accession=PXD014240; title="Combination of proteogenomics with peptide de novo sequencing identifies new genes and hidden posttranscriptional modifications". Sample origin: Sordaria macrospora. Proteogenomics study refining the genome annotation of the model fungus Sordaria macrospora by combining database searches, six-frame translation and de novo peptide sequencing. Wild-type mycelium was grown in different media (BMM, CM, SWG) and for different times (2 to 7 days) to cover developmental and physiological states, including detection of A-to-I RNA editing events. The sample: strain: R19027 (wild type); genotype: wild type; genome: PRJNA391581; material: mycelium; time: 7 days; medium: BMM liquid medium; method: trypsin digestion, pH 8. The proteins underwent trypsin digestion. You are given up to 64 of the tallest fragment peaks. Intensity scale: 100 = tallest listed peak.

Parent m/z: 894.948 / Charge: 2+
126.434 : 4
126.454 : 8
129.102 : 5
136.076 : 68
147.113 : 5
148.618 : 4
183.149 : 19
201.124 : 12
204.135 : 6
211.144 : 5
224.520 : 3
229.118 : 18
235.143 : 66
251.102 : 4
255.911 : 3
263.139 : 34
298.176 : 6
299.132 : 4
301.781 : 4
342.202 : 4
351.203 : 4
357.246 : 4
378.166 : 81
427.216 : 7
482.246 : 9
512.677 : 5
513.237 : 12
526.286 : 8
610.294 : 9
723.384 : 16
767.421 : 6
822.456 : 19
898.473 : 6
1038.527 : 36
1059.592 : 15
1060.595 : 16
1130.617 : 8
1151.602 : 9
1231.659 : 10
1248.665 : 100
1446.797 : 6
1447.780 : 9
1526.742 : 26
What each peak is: 129.10 y1-H2O | 136.08 immonium Y | 147.11 y1 | 183.15 PL-CO internal | 201.12 LS internal | 204.14 y2 | 211.14 PL internal | 229.12 EV internal | 235.14 a2 | 263.14 b2 | 298.18 PLS internal | 342.20 EVL internal | 351.20 y3 | 378.17 b3 | 427.22 PLSE internal | 482.25 y4 | 526.29 PLSEV internal | 610.29 y5 | 723.38 y6 | 822.46 y7 | 1038.53 y9 | 1151.60 y10 | 1248.67 y11 | 1526.74 y13
Rank 1: YVDYPLSEVLQMFGK
Reliability: very high
Modified residues: none | Molecular formula: C84H125N17O24S | Bonds covered: 12 of 14 | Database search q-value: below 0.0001 | Protein match: RNA helicase (SMACR_04342, A0A8S9A3V3) | Residues the ladder does not order: Y1-V2, S7-E8